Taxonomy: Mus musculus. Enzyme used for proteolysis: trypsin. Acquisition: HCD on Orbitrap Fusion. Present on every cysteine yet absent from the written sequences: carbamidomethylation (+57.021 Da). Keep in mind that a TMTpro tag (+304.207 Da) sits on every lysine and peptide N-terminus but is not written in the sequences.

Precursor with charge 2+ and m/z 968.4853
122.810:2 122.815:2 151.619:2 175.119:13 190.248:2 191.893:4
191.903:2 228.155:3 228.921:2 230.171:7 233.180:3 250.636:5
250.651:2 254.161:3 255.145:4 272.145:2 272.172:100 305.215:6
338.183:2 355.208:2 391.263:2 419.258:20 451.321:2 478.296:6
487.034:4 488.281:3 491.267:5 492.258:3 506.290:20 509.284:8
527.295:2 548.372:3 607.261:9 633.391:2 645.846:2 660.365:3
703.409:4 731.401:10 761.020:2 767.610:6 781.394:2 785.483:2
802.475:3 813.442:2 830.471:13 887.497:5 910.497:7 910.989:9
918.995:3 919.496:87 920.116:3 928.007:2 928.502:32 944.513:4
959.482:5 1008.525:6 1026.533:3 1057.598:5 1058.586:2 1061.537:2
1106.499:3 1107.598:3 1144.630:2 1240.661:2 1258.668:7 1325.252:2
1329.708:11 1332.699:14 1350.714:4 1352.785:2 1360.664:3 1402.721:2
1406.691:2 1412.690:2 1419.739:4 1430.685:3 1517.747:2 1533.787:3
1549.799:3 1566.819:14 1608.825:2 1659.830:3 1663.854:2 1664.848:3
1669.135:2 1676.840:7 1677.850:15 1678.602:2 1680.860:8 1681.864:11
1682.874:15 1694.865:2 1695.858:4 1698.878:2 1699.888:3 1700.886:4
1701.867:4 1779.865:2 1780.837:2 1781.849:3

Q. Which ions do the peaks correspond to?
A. {"175.119": "y1", "254.161": "y2-18", "255.145": "y2-17", "272.172": "y2", "305.215": "whole tag", "355.208": "y3-98", "391.263": "a1", "419.258": "b1", "478.296": "a2", "488.281": "b2-18", "506.290": "b2", "509.284": "y5-98", "607.261": "y5", "660.365": "b4", "703.409": "a5", "731.401": "b5", "781.394": "y8-98", "802.475": "a6", "813.442": "b6-17", "830.471": "b6", "887.497": "b7", "919.496": "precursor-98^2+", "944.513": "b8", "959.482": "precursor-18^2+", "1008.525": "y11-98", "1057.598": "b9", "1106.499": "y11", "1107.598": "y12-98", "1144.630": "b10", "1240.661": "b11-18", "1258.668": "b11", "1329.708": "b12", "1332.699": "y15-98", "1419.739": "y16-98", "1430.685": "y15", "1566.819": "b15-98"}

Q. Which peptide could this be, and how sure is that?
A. NSPGAVGGLSNAPGT(ph)PR (very high, 99%)

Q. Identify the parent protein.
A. Single stranded DNA binding protein 4 (Ssbp4, Q3U4B1), residues 319 to 335.